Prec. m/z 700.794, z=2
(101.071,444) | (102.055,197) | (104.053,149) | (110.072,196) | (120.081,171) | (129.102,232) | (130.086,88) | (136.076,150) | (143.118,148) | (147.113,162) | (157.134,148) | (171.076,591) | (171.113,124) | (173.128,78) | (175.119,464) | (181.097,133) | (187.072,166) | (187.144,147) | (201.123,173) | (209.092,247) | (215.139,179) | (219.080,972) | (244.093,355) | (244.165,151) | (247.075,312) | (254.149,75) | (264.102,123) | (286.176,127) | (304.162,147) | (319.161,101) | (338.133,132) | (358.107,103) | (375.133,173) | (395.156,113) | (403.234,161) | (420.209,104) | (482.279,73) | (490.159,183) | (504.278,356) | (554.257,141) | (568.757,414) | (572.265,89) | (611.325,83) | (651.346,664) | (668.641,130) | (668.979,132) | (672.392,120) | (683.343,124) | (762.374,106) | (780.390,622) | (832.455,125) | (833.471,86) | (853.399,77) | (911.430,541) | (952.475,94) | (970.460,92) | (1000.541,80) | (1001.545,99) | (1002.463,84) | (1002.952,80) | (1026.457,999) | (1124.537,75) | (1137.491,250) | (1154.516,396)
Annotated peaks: 1026.457: y8 | 219.080: a2 | 651.346: y5 | 780.390: y6 | 911.430: y7 | 175.119: y1 | 101.071: imm. Q | 568.757: y9-H2O²⁺ | 1154.516: y9 | 504.278: y4 | 244.093: int QD | 247.075: b2 | 1137.491: y9-NH3 | 102.055: imm. E | 490.159: b4 | 375.133: b3 | 201.123: int TV | 120.081: imm. F | 403.234: y3 | 104.053: imm. M | 304.162: y2 | 762.374: y6-H2O | 358.107: b3-NH3 | 173.128: int TV-CO
Best hit: DMQDMEFTVER
Assignment confidence: high
Modifications: none; Calculated mass: 1399.5748 Da; Bonds covered: 9 of 10; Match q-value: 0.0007; Stretches of unproven order: D1-M2

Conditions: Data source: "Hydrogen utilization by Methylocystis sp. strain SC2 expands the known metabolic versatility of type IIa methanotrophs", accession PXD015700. The sample was obtained from Methylocystis hydrogenophila. Sample details: strain: SC2; material: cells. Proteolysis was carried out with trypsin. Note that the instrument was Q Exactive.